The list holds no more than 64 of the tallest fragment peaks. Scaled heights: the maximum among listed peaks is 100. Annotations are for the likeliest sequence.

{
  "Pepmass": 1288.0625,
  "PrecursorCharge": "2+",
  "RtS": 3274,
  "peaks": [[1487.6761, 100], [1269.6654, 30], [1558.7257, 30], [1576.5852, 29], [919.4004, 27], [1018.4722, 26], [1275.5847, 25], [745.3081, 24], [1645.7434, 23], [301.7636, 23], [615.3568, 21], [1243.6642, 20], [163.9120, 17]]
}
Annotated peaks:
- b7, 745.3081
- y8, 919.4004
- y9, 1018.4722
- y11, 1275.5847
- y13, 1487.6761
- y14, 1558.7257
- y15, 1645.7434
Plausible peptides:
* SNSDNNLNASAPDWAVC(cam)STATSHR (confidence 0.90)
Precursor error: -1.9 ppm | Protein match: SH3 and multiple ankyrin repeat domains protein 2 (SHANK2, Q9UPX8) | Residues: 420-443 | Measured neutral mass: 2574.110 Da | Order not shown by the fragments: S1-L7, N8-A9, P12-D13, W14-A15, C17-R24

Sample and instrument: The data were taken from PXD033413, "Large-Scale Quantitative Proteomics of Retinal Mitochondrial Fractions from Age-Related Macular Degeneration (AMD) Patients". Source species: Homo sapiens. Sample conditions: material: retinal pigment epithelium, organelle-enriched fraction; clinical group: early AMD (Minnesota Grading System stage 2). Peptides were produced with trypsin as the protease. Acquired on Orbitrap Fusion Lumos.